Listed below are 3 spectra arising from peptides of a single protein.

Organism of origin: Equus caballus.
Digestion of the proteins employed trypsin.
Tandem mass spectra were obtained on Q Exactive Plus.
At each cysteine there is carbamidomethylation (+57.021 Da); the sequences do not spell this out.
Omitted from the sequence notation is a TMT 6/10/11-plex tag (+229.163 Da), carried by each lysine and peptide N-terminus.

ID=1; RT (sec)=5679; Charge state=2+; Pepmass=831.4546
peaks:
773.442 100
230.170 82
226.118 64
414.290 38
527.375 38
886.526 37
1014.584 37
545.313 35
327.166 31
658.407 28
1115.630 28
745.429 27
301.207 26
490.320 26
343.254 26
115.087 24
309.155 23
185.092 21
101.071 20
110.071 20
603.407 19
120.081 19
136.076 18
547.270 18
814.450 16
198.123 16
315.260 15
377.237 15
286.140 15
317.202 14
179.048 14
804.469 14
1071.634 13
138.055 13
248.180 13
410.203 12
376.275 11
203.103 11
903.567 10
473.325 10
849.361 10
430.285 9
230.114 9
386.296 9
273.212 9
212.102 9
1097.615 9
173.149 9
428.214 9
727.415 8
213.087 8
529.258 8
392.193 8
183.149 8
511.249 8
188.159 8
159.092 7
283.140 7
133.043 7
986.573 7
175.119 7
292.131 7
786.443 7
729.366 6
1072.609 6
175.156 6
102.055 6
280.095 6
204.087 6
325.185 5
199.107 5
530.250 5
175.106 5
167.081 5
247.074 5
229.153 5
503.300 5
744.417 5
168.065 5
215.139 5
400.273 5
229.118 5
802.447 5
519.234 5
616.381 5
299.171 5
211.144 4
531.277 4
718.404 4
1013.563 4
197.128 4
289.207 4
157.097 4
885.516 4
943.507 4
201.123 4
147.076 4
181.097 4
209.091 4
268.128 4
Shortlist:
- AIIMDLQTPQTTT (prob. 0.99)
Labelled peaks:
  101.071 imm Q
  102.055 y1-H2O
  203.103 y2-H2O
  230.170 cleaved tag
  273.212 a1
  301.207 b1
  309.155 internal QTP-H2O
  327.166 internal QTP
  386.296 a2
  414.290 b2
  428.214 internal TPQT
  527.375 b3
  529.258 y5-H2O
  530.250 y5-NH3
  547.270 y5
  773.442 b5
  886.526 b6
  1014.584 b7
  1097.615 b8-H2O
  1115.630 b8

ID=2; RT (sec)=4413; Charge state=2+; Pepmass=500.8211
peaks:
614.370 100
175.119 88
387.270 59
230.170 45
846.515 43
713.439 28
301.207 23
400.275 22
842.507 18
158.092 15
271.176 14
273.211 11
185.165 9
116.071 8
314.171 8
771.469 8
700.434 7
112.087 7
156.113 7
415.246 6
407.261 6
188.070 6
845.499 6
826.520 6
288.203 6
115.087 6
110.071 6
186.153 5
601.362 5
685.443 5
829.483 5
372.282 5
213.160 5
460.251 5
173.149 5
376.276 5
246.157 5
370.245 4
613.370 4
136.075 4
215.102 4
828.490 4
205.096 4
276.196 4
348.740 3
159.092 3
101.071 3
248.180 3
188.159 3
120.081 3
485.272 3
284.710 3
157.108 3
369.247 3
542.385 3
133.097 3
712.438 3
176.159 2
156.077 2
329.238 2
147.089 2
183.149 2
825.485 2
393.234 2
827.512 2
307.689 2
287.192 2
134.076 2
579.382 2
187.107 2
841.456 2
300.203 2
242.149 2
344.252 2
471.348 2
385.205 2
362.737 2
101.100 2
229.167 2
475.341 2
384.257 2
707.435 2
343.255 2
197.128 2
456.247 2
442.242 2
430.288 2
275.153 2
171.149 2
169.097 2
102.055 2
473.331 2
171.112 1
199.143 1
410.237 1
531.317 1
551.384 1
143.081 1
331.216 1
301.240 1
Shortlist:
- AVVDVIR (prob. 0.90)
Labelled peaks:
  112.087 imm R-NH3
  157.108 y1-H2O
  158.092 y1-NH3
  171.149 internal VV-CO
  175.119 y1
  185.165 internal VI-CO
  187.107 internal VD-CO
  199.143 internal VV
  213.160 internal VI
  215.102 internal VD
  230.170 cleaved tag
  271.176 y2-NH3
  273.211 a1
  288.203 y2
  301.207 b1
  314.171 internal VVD
  370.245 y3-NH3
  372.282 a2
  387.270 y3
  400.275 b2
  471.348 a3
  485.272 y4-NH3
  601.362 y5
  614.370 b4
  685.443 a5
  700.434 y6
  713.439 b5
  826.520 b6

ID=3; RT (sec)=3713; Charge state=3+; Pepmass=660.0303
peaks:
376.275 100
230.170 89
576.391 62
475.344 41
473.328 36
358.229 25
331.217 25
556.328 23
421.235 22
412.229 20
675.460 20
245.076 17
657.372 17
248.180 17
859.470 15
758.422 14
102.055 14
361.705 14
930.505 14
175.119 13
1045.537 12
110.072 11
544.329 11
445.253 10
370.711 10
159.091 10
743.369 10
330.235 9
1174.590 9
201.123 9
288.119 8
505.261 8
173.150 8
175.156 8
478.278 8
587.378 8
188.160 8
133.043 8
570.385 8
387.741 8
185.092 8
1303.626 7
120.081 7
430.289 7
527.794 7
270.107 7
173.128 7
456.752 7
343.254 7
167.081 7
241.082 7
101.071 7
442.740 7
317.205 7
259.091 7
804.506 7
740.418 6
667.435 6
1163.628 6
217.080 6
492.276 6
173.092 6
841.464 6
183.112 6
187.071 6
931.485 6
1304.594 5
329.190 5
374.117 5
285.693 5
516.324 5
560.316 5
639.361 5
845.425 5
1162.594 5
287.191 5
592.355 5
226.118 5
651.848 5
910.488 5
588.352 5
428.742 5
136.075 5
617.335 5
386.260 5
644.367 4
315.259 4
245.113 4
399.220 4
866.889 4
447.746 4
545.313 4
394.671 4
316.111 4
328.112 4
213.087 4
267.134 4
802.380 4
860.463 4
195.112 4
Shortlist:
- TPQTTTADEEVTVK (prob. 0.99)
Labelled peaks:
  101.071 imm Q
  102.055 imm E
  230.170 cleaved tag
  270.107 internal TAD-H2O
  288.119 internal TAD
  316.111 internal ADE
  331.217 b1
  374.117 internal DEE
  376.275 y1
  475.344 y2
  556.328 b3
  576.391 y3
  639.361 b4-H2O
  657.372 b4
  675.460 y4
  740.418 b5-H2O
  758.422 b5
  804.506 y5
  841.464 b6-H2O
  859.470 b6
  930.505 b7
  1045.537 b8
  1174.590 b9
  1303.626 b10

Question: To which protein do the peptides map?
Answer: Prolactin-inducible protein homolog (PIP, F6V6R7).

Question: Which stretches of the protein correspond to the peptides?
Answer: AIIMDLQTPQTTT (35-47), TPQTTTADEEVTVK (42-55), AVVDVIR (112-118).

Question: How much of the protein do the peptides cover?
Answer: Sequence coverage: 28/146 residues, 19%.